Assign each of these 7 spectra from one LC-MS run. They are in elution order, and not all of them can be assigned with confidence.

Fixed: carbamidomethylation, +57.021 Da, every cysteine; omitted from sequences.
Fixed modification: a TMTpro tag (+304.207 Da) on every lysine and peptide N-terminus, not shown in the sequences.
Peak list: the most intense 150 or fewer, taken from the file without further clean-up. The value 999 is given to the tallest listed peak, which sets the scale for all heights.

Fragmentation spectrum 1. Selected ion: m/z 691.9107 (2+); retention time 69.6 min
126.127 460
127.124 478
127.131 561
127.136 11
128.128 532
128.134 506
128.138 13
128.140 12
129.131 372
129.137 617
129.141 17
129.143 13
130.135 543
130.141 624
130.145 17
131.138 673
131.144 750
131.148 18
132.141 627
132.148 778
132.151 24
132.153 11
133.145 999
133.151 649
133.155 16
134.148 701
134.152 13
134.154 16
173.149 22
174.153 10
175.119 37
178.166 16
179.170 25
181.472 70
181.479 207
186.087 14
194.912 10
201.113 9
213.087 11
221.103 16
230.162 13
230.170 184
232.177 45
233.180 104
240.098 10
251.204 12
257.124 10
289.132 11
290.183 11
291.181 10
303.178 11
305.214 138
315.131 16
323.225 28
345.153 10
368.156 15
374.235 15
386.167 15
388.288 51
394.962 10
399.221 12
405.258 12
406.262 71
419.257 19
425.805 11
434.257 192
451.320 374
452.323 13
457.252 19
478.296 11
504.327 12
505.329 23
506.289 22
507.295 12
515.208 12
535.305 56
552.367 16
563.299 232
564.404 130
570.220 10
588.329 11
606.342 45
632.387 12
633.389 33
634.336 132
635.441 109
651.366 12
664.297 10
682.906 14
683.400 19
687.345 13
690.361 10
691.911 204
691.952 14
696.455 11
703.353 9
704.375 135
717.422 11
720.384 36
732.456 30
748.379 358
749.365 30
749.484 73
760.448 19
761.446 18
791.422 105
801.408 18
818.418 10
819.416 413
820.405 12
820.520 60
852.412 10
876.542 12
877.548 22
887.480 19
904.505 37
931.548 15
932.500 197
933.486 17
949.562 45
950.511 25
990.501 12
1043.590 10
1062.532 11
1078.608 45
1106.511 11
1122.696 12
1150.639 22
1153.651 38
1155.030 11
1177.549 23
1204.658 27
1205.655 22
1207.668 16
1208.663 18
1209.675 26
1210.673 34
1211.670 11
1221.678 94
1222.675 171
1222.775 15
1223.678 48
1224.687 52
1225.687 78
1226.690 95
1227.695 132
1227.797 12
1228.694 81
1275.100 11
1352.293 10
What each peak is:
- y1 +K, 451.320
- y2 +I, 564.404
- y3 +A, 635.441
- y4 +N, 749.484
- y5 +A, 820.520
- y6 +E, 949.562
- b1 +E, 434.257
- b2 +E, 563.299
- b3 +A, 634.336
- b4 +N, 748.379
- b5 +A, 819.416
- b6 +I, 932.500
- y4-NH3, 732.456
- y6-H2O, 931.548
- b5-H2O, 801.408
- a1, 406.262
- a2, 535.305
- a3, 606.342
- a4, 720.384
- a5, 791.422
- a6, 904.505
- precursor-H2O²⁺, 682.906
- precursor-NH3²⁺, 683.400
- precursor²⁺, 691.911
- internal-AN, 186.087
- internal-ANA, 257.124
- internal-EAN, 315.131
- internal-EANA, 386.167
- tag ion, 305.214
- reporter, 126.127
- reporter, 127.124
- reporter, 127.131
- reporter, 127.136
- reporter, 128.128
- reporter, 128.134
- reporter, 128.138
- reporter, 128.140
- reporter, 129.131
- reporter, 129.137
- reporter, 129.141
- reporter, 129.143
- reporter, 130.135
- reporter, 130.141
- reporter, 130.145
- reporter, 131.138
- reporter, 131.144
- reporter, 131.148
- reporter, 132.141
- reporter, 132.148
- reporter, 132.151
- reporter, 132.153
- reporter, 133.145
- reporter, 133.151
- reporter, 133.155
- reporter, 134.148
- reporter, 134.152
- reporter, 134.154
- y1 13C, 452.323
Best match: EEANAIK
How sure: firm, 99%
Bond coverage: 6 of 6

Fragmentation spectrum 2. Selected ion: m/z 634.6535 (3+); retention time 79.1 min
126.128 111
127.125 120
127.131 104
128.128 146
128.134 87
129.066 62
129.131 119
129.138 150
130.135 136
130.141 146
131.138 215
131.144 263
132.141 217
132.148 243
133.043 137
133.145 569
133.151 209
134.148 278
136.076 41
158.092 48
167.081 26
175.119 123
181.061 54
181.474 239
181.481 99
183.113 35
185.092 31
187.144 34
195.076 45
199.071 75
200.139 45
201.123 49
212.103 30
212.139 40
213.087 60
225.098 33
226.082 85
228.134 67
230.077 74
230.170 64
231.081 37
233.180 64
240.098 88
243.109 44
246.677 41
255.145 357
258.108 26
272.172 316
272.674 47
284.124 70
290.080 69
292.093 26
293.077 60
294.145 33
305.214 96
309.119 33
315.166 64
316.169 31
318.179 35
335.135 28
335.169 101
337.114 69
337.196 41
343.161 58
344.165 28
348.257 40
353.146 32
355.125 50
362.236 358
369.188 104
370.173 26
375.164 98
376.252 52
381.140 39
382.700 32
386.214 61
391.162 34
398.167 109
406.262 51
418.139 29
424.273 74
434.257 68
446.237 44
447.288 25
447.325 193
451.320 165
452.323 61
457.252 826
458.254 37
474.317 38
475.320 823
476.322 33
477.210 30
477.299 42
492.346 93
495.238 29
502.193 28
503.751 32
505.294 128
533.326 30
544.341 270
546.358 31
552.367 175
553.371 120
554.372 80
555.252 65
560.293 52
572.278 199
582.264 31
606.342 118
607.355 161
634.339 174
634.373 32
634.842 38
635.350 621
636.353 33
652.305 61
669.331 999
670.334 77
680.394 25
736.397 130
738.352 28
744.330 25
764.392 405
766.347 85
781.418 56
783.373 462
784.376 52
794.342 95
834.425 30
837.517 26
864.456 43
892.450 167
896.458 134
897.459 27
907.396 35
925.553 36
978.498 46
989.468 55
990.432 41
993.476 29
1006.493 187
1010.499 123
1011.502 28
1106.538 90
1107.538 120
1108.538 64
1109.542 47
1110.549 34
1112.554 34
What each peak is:
- y1 +R, 175.119
- y2 +P, 272.172
- y3 +N, 386.214
- y4 +A, 457.252
- y5 +D, 572.278
- y6 +P, 669.331
- y6²⁺, 335.169
- y7 +N, 783.373
- y8 +L, 896.458
- y9 +N, 1010.499
- b1 +G, 362.236
- b2 +L, 475.320
- b4 +CE, 764.392
- b5 +Q, 892.450
- b6 +N, 1006.493
- y1-NH3, 158.092
- y2-NH3, 255.145
- y3-NH3, 369.188
- y5-NH3, 555.252
- y6-NH3, 652.305
- y7-NH3, 766.347
- y9-NH3, 993.476
- b6-NH3, 989.468
- a2, 447.325
- a3, 607.355
- a4, 736.397
- a5, 864.456
- a6, 978.498
- internal-PD-CO, 185.092
- internal-NL-CO, 200.139
- internal-NP, 212.103
- internal-PD, 213.087
- internal-NL, 228.134
- internal-EQ-H2O, 240.098
- internal-QN, 243.109
- internal-EQ, 258.108
- internal-PDA, 284.124
- internal-CE, 290.080
- internal-NPDA, 398.167
- internal-CEQ, 418.139
- imm. C(cam), 133.043
- tag ion, 305.214
- reporter, 126.128
- reporter, 127.125
- reporter, 127.131
- reporter, 128.128
- reporter, 128.134
- reporter, 129.131
- reporter, 129.138
- reporter, 130.135
- reporter, 130.141
- reporter, 131.138
- reporter, 131.144
- reporter, 132.141
- reporter, 132.148
- reporter, 133.145
- reporter, 133.151
- reporter, 134.148
- y4 13C, 458.254
- b2 13C, 476.322
- y6 13C, 670.334
- y7 13C, 784.376
- y8 13C, 897.459
- y9 13C, 1011.502
Best match: GLCEQNLNPDANPR
How sure: firm, 99%
Bond coverage: 12 of 13

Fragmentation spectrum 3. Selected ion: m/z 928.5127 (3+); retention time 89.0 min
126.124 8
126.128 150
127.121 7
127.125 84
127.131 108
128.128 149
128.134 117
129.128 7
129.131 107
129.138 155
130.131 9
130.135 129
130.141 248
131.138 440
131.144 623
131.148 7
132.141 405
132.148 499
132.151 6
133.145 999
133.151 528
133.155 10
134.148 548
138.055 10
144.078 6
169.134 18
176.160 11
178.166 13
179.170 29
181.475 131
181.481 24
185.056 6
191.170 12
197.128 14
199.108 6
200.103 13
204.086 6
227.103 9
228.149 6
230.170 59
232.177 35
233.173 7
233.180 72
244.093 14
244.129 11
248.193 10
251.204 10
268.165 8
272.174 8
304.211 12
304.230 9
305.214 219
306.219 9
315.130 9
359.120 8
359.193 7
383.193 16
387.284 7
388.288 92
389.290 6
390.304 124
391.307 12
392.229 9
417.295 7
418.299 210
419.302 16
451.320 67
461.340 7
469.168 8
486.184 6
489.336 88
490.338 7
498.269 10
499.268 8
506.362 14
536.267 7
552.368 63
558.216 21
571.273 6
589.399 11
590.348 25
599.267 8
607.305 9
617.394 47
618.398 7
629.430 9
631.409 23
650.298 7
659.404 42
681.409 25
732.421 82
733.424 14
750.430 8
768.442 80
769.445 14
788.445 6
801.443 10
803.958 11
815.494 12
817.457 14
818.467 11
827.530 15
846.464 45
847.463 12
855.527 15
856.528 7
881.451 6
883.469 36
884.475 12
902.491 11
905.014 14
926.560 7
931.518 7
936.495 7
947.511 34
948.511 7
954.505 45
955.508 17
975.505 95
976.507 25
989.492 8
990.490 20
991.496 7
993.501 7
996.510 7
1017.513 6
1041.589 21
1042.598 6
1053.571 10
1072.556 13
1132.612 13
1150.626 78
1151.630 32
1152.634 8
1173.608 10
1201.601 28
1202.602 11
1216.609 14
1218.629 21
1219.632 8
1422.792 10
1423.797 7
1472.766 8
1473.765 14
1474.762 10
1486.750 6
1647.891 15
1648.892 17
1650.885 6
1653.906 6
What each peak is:
- y1 +K, 451.320
- y2 +T, 552.368
- y3 +E, 681.409
- y4 +S, 768.442
- y5 +D, 883.469
- y6 +A, 954.505
- y7 +V, 1053.571
- y8 +P, 1150.626
- y11²⁺ +PEK, 905.014
- b1 +I, 418.299
- b2 +A, 489.336
- b3 +Q, 617.394
- b4 +D, 732.421
- b5 +N, 846.464
- b6 +E, 975.505
- b7 +P, 1072.556
- b8 +E, 1201.601
- b9²⁺ +K, 817.457
- y4-H2O, 750.430
- y6-H2O, 936.495
- y8-H2O, 1132.612
- a1, 390.304
- a2, 461.340
- a3, 589.399
- a5, 818.467
- a6, 947.511
- a8, 1173.608
- internal-PV-CO, 169.134
- internal-PV, 197.128
- internal-EP-CO, 199.108
- internal-AQ, 200.103
- internal-EP, 227.103
- internal-QD, 244.093
- internal-PVA, 268.165
- internal-AQD, 315.130
- internal-DNE, 359.120
- internal-PVAD, 383.193
- internal-PVADSE, 599.267
- internal-KPV, 629.430
- internal-PEK, 659.404
- internal-EPEK, 788.445
- internal-PEKPV, 855.527
- internal-PEKPVA, 926.560
- tag ion, 305.214
- reporter, 126.124
- reporter, 126.128
- reporter, 127.121
- reporter, 127.125
- reporter, 127.131
- reporter, 128.128
- reporter, 128.134
- reporter, 129.128
- reporter, 129.131
- reporter, 129.138
- reporter, 130.131
- reporter, 130.135
- reporter, 130.141
- reporter, 131.138
- reporter, 131.144
- reporter, 131.148
- reporter, 132.141
- reporter, 132.148
- reporter, 132.151
- reporter, 133.145
- reporter, 133.151
- reporter, 133.155
- reporter, 134.148
- tag ion 13C, 306.219
- a1 13C, 391.307
- b1 13C, 419.302
- b2 13C, 490.338
- b3 13C, 618.398
- b4 13C, 733.424
- y4 13C, 769.445
- b5 13C, 847.463
- internal-PEKPV 13C, 856.528
- y5 13C, 884.475
- a6 13C, 948.511
- y6 13C, 955.508
- b6 13C, 976.507
- y8 13C, 1151.630
- y8 13C2, 1152.634
- b8 13C, 1202.602
Best match: IAQDNEPEKPVADSETK
How sure: firm, 99%
Bond coverage: 16 of 16

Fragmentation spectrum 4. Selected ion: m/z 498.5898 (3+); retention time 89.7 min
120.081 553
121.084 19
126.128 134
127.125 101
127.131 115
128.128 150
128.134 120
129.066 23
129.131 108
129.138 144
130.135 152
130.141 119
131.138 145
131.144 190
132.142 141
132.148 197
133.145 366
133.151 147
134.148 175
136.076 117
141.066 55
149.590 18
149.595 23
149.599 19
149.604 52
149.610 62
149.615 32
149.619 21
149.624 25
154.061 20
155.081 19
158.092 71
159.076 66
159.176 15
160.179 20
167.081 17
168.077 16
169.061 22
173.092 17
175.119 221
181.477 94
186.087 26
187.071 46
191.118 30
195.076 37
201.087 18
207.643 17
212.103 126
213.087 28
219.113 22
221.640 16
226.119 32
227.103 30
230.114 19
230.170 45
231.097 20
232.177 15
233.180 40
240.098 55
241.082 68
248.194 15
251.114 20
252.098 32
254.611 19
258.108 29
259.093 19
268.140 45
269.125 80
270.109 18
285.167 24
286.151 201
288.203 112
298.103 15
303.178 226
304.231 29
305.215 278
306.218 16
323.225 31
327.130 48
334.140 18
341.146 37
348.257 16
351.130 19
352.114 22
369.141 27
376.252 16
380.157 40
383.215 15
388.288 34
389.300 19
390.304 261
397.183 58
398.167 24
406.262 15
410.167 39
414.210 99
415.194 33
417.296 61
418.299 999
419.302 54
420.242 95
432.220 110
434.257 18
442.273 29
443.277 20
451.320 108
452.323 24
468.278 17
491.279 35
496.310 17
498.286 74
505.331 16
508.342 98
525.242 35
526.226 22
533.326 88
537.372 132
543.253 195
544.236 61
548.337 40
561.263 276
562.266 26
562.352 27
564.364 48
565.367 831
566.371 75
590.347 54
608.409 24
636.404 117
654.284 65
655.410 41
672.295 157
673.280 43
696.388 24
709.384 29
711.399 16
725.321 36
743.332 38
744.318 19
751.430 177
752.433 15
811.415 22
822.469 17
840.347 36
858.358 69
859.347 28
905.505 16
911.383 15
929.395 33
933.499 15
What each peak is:
- y1 +R, 175.119
- y2 +Q, 303.178
- y3 +E, 432.220
- y4 +E, 561.263
- y5 +E[-18.0106], 672.295
- y6 +A, 743.332
- y7 +D, 858.358
- y8 +A, 929.395
- b1 +L, 418.299
- b2 +F, 565.367
- b3 +A, 636.404
- b4 +D, 751.430
- b5 +A, 822.469
- b6 +E[-18.0106], 933.499
- y1-NH3, 158.092
- y2-H2O, 285.167
- y2-NH3, 286.151
- y3-H2O, 414.210
- y3-NH3, 415.194
- y4-H2O, 543.253
- y4-NH3, 544.236
- y5-H2O, 654.284
- y6-H2O, 725.321
- y7-H2O, 840.347
- y8-H2O, 911.383
- a1, 390.304
- a2, 537.372
- a3, 608.409
- a6, 905.505
- internal-AD-CO, 159.076
- internal-AD, 187.071
- internal-FA-CO, 191.118
- internal-E[-18.0106]E-CO, 213.087
- internal-FA, 219.113
- internal-EQ-CO, 230.114
- internal-EE-CO, 231.097
- internal-EQ-H2O, 240.098
- internal-E[-18.0106]E, 241.082
- internal-EQ, 258.108
- internal-EE, 259.093
- internal-DAE[-18.0106], 298.103
- internal-FAD, 334.140
- internal-ADAE[-18.0106], 369.141
- imm. F, 120.081
- tag ion, 305.215
- reporter, 126.128
- reporter, 127.125
- reporter, 127.131
- reporter, 128.128
- reporter, 128.134
- reporter, 129.131
- reporter, 129.138
- reporter, 130.135
- reporter, 130.141
- reporter, 131.138
- reporter, 131.144
- reporter, 132.142
- reporter, 132.148
- reporter, 133.145
- reporter, 133.151
- reporter, 134.148
- imm. F 13C, 121.084
- tag ion 13C, 306.218
- b1 13C, 419.302
- y4 13C, 562.266
- b2 13C, 566.371
- b4 13C, 752.433
Best match: LFADAE[-18.0106]EEQR
How sure: tentative, 45%
Other contenders: LFADAEE[-18.0106]EQR [tentative, 40%]; LFADAEEE[-18.0106]QR [speculative, 5%]
The site of the modification is ambiguous.

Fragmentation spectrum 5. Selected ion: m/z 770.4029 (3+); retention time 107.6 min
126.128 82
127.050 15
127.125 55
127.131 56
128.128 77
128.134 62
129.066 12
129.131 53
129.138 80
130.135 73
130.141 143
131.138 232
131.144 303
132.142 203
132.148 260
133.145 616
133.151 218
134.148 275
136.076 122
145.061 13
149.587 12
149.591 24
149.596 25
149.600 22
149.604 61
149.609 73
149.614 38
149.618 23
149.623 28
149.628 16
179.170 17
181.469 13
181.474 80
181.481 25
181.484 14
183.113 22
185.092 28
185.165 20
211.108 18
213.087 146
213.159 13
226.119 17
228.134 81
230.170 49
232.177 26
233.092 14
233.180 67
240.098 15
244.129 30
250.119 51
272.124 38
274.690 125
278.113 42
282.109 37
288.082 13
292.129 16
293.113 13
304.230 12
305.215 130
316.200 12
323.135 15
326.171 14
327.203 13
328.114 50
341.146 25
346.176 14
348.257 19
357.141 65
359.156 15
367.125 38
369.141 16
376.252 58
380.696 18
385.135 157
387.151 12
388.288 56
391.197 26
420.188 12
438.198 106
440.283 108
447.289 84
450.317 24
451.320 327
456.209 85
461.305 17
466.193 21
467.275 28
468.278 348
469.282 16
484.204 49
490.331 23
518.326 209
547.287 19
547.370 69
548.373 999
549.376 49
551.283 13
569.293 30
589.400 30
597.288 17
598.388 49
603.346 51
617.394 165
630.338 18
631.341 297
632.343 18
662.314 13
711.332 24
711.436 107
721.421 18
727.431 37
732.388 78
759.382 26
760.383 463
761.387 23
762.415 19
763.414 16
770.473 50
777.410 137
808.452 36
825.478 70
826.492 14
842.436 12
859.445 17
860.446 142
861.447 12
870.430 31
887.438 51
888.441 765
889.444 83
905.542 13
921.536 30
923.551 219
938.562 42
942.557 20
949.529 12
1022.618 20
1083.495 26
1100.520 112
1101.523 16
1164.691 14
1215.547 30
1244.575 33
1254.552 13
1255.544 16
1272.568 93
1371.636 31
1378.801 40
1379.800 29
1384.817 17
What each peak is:
- y1 +K, 451.320
- y2 +P, 548.373
- y2²⁺, 274.690
- y3 +Y, 711.436
- y4 +N, 825.478
- y5 +L, 938.562
- b1 +Y, 468.278
- b2 +Y, 631.341
- b3 +E, 760.383
- b4 +Q, 888.441
- b6 +PD, 1100.520
- b7 +N[+0.9840], 1215.547
- b8 +G, 1272.568
- b9 +V, 1371.636
- y4-NH3, 808.452
- y5-NH3, 921.536
- b4-H2O, 870.430
- b6-NH3, 1083.495
- b8-H2O, 1254.552
- b8-NH3, 1255.544
- a1, 440.283
- a2, 603.346
- a3, 732.388
- a4, 860.446
- a8, 1244.575
- internal-PD-CO, 185.092
- internal-VL-CO, 185.165
- internal-PD, 213.087
- internal-VL, 213.159
- internal-QP, 226.119
- internal-LN, 228.134
- internal-NY-CO, 250.119
- internal-N[+0.9840]GV, 272.124
- internal-NY, 278.113
- internal-DN[+0.9840]G, 288.082
- internal-YE, 293.113
- internal-VLN, 327.203
- internal-PDN[+0.9840], 328.114
- internal-QPD, 341.146
- internal-PDN[+0.9840]G, 385.135
- internal-DN[+0.9840]GV, 387.151
- internal-LNY, 391.197
- internal-PDN[+0.9840]GV, 484.204
- internal-PDN[+0.9840]GVL, 597.288
- imm. Y, 136.076
- tag ion, 305.215
- reporter, 126.128
- reporter, 127.125
- reporter, 127.131
- reporter, 128.128
- reporter, 128.134
- reporter, 129.131
- reporter, 129.138
- reporter, 130.135
- reporter, 130.141
- reporter, 131.138
- reporter, 131.144
- reporter, 132.142
- reporter, 132.148
- reporter, 133.145
- reporter, 133.151
- reporter, 134.148
- b1 13C, 469.282
- y2 13C, 549.376
- b2 13C, 632.343
- b3 13C, 761.387
- a4 13C, 861.447
- b4 13C, 889.444
- b6 13C, 1101.523
Best match: YYEQPDN[+0.9840]GVLNYPK
How sure: firm, 98%
Bond coverage: 12 of 13

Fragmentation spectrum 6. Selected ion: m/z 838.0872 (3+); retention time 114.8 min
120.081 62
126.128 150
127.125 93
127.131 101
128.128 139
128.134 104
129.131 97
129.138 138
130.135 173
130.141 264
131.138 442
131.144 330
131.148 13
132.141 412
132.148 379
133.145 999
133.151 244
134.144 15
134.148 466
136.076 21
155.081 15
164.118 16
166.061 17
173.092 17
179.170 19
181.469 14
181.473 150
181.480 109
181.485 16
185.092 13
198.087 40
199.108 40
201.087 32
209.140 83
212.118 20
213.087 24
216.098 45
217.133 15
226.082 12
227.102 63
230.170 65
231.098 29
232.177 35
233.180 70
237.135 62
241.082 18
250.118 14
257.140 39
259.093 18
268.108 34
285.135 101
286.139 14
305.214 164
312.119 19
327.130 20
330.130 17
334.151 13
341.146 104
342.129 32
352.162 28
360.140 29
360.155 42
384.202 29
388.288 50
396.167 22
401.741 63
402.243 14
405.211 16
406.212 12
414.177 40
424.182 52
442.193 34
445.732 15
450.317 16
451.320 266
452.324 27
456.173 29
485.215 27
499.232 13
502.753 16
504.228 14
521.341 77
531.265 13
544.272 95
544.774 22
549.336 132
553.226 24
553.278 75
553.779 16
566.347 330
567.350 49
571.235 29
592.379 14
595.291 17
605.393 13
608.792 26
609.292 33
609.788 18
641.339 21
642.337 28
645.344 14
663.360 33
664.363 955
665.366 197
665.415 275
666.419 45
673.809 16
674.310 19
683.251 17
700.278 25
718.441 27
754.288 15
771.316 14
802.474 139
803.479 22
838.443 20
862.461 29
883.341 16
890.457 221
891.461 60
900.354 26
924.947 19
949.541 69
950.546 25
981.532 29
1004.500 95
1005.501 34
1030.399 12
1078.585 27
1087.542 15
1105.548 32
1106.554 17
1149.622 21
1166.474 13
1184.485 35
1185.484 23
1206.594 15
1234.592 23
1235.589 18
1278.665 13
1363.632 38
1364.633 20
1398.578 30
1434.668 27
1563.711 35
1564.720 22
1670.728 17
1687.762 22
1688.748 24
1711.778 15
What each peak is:
- y1 +K, 451.320
- y2 +D, 566.347
- y3 +V, 665.415
- y4 +H, 802.474
- y4²⁺, 401.741
- y5 +F, 949.541
- y6 +E, 1078.585
- y7 +A, 1149.622
- y8 +E, 1278.665
- y13²⁺, 924.947
- b2 +PF, 549.336
- b3 +D, 664.363
- b5 +PE, 890.457
- b6 +N, 1004.500
- b7 +T, 1105.548
- b8 +E, 1234.592
- b9 +E, 1363.632
- b10 +A, 1434.668
- b11 +E, 1563.711
- b7-H2O, 1087.542
- a2, 521.341
- a5, 862.461
- a8, 1206.594
- internal-EA-CO, 173.092
- internal-DP-CO, 185.092
- internal-NT-H2O, 198.087
- internal-PE-CO, 199.108
- internal-EA, 201.087
- internal-HV-CO, 209.140
- internal-DP, 213.087
- internal-NT, 216.098
- internal-PE, 227.102
- internal-TE, 231.098
- internal-HV, 237.135
- internal-EE-H2O, 241.082
- internal-FH-CO, 257.140
- internal-EE, 259.093
- internal-FH, 285.135
- internal-EEA-H2O, 312.119
- internal-EEA, 330.130
- internal-PEN, 341.146
- internal-DPE, 342.129
- internal-HVD, 352.162
- internal-TEE, 360.140
- internal-FDP, 360.155
- internal-FHV, 384.202
- internal-EFH-H2O, 396.167
- internal-EFH, 414.177
- internal-PENT, 442.193
- internal-DPEN, 456.173
- internal-AEFH, 485.215
- internal-FHVD, 499.232
- internal-PENTE, 571.235
- internal-PENTEE, 700.278
- imm. F, 120.081
- tag ion, 305.214
- reporter, 126.128
- reporter, 127.125
- reporter, 127.131
- reporter, 128.128
- reporter, 128.134
- reporter, 129.131
- reporter, 129.138
- reporter, 130.135
- reporter, 130.141
- reporter, 131.138
- reporter, 131.144
- reporter, 131.148
- reporter, 132.141
- reporter, 132.148
- reporter, 133.145
- reporter, 133.151
- reporter, 134.144
- reporter, 134.148
- internal-FH 13C, 286.139
- y4²⁺ 13C, 402.243
- y1 13C, 452.324
- y2 13C, 567.350
- b3 13C, 665.366
- y3 13C, 666.419
- y4 13C, 803.479
- b5 13C, 891.461
- y5 13C, 950.546
- b6 13C, 1005.501
- b7 13C, 1106.554
- b8 13C, 1235.589
- b9 13C, 1364.633
- b11 13C, 1564.720
Best match: PFDPENTEEAEFHVDK
How sure: firm, 99%
Bond coverage: 13 of 15

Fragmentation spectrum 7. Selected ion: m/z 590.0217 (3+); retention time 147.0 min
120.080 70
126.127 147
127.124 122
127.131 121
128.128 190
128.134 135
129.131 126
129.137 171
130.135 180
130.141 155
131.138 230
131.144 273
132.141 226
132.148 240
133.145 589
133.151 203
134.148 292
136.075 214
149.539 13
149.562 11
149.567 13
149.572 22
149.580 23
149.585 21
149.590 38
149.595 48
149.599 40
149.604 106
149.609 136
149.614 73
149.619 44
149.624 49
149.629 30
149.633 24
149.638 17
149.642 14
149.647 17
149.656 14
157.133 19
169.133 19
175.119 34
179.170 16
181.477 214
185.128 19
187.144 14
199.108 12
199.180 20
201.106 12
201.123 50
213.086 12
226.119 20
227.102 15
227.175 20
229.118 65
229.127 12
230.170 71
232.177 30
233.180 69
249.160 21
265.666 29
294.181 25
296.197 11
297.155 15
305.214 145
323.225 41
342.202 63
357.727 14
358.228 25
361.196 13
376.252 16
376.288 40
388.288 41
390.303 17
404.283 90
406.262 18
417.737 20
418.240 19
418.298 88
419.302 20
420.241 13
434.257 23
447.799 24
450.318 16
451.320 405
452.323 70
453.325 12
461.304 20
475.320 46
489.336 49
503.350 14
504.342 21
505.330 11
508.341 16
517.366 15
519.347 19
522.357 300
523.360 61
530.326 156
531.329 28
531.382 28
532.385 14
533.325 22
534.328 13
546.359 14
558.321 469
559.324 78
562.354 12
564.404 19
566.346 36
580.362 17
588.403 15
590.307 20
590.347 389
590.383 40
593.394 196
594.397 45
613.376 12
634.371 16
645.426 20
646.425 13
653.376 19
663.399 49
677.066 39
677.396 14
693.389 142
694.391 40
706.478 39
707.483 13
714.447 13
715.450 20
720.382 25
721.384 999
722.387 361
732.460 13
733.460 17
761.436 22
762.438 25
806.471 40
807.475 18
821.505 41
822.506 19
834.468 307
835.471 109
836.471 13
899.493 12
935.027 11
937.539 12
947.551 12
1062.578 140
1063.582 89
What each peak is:
- y1 +K, 451.320
- y2 +A, 522.357
- y3 +A, 593.394
- y4 +L, 706.478
- y5 +D, 821.505
- b3 +D[-18.0106]GV, 558.321
- b4 +Y, 721.384
- b5 +I, 834.468
- b6 +L, 947.551
- b7 +D, 1062.578
- y2-H2O, 504.342
- y2-NH3, 505.330
- a3, 530.326
- a4, 693.389
- a5, 806.471
- internal-LA-CO, 157.133
- internal-LA, 185.128
- internal-IL-CO, 199.180
- internal-LD-CO, 201.123
- internal-IL, 227.175
- internal-LD, 229.118
- internal-ILD, 342.202
- imm. Y, 136.075
- tag ion, 305.214
- reporter, 126.127
- reporter, 127.124
- reporter, 127.131
- reporter, 128.128
- reporter, 128.134
- reporter, 129.131
- reporter, 129.137
- reporter, 130.135
- reporter, 130.141
- reporter, 131.138
- reporter, 131.144
- reporter, 132.141
- reporter, 132.148
- reporter, 133.145
- reporter, 133.151
- reporter, 134.148
- y1 13C, 452.323
- y1 13C2, 453.325
- y2 13C, 523.360
- a3 13C, 531.329
- b3 13C, 559.324
- y3 13C, 594.397
- a4 13C, 694.391
- y4 13C, 707.483
- b4 13C, 722.387
- a5 13C, 807.475
- y5 13C, 822.506
- b5 13C, 835.471
- b5 13C2, 836.471
- b7 13C, 1063.582
Best match: D[-18.0106]GVYILDLAAK
How sure: tentative, 50%

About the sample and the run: The study's record names Homo sapiens and Mus musculus. Sample conditions: run type: fraction series; material: hippocampus; tmt channels: wild type and Crbn knockout mice (4 each); fraction: 14. The protease here was trypsin. Precursors were fragmented using HCD; instrument: Orbitrap Eclipse.